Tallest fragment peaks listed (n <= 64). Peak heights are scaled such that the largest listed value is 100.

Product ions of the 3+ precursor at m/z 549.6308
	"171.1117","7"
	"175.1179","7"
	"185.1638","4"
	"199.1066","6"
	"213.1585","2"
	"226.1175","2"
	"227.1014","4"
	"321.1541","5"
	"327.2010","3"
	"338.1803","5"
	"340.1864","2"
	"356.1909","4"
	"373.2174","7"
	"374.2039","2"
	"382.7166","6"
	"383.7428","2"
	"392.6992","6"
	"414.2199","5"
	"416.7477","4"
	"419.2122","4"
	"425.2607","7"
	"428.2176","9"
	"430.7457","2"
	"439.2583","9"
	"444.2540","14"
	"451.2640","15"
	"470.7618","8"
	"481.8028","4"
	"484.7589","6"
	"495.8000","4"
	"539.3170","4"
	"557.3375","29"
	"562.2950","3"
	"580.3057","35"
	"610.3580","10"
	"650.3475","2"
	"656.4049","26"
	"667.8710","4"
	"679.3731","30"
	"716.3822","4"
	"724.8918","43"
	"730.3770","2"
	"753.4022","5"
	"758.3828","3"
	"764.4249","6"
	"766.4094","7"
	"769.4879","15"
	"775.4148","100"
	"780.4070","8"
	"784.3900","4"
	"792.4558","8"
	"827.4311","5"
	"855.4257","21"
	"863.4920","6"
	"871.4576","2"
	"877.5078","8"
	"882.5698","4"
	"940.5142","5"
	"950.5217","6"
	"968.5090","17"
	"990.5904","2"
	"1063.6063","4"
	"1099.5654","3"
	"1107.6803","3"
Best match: PTNDRLSALVEIYR
Confidence in the match: confident, 99%
Molecular formula: C72H119N21O23 | Theoretical neutral mass: 1645.8788 Da | Precursor error: -5.0 ppm | Share of listed intensity explained: 65% | Termini: one end was not made by the enzyme
Peak identities:
- a2, 171.1117
- y1, 175.1179
- internal LV-CO, 185.1638
- b2, 199.1066
- internal LV, 213.1585
- y2-NH3, 321.1541
- y2, 338.1803
- y5++, 340.1864
- b7++, 392.6992
- b8-H2O++, 419.2122
- b8++, 428.2176
- y3, 451.2640
- b9++, 484.7589
- y4-H2O, 562.2950
- y4, 580.3057
- y10++, 610.3580
- y11++, 667.8710
- y5, 679.3731
- y12-NH3++, 716.3822
- y12++, 724.8918
- y13-H2O++, 766.4094
- y13++, 775.4148
- b7, 784.3900
- y6, 792.4558
- a8, 827.4311
- b8, 855.4257
- y7, 863.4920
- a9, 940.5142
- y8, 950.5217
- b9, 968.5090
- y9, 1063.6063

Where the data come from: Proteins were cut into peptides with trypsin. The measurements used Orbitrap Fusion Lumos as the mass spectrometer and HCD for fragmentation.